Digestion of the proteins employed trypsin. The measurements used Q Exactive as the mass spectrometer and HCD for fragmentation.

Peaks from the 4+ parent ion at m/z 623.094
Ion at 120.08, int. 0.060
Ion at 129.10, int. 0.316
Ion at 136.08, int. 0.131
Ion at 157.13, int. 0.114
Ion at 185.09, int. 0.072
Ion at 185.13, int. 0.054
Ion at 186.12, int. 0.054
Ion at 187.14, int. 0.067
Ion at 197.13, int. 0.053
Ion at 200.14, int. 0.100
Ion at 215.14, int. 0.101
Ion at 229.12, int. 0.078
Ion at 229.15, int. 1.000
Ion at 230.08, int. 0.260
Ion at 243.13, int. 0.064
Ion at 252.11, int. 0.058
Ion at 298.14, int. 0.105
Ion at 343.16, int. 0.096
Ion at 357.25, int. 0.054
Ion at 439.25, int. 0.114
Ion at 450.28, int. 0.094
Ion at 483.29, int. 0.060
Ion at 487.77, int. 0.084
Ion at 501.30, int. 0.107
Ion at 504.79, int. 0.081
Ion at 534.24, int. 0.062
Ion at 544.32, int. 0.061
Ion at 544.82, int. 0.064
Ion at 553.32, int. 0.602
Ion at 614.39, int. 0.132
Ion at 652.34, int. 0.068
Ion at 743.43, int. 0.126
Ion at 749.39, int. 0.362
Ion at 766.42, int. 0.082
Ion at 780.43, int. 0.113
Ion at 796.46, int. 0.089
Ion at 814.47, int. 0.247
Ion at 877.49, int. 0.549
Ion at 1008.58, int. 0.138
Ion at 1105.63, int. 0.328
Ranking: {"TGKTLLEAIDNIDPPVRPSDKPL": "good"}
PTMs: none
Monoisotopic mass: 2488.3537 Da
Explained intensity: 66%
Backbone bonds with an ion: 8 of 22
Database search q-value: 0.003
Neutral mass: 2488.347 Da
Peptide ends: one end was not made by the enzyme
Residues whose order the peaks leave open: T1-L5, I9-D13, P15-D20, P22-L23
Annotated peaks:
y2 229.15
y10^2 553.32
y10 1105.63
int. DN 230.08
b8 814.47
y9 1008.58
b6 614.39
b7 743.43
int. AI-CO 157.13
b5 501.30
int. TL 215.14
int. IDN 343.16
int. PPVR 450.28
b8-H2O 796.46
y9^2 504.79
int. ID 229.12
int. PS 185.09
int. PVRPSD 652.34
int. TL-CO 187.14
int. LE 243.13
y10-H2O^2 544.32
b5-H2O 483.29
y3 357.25
int. AI 185.13
int. GK 186.12
int. PV 197.13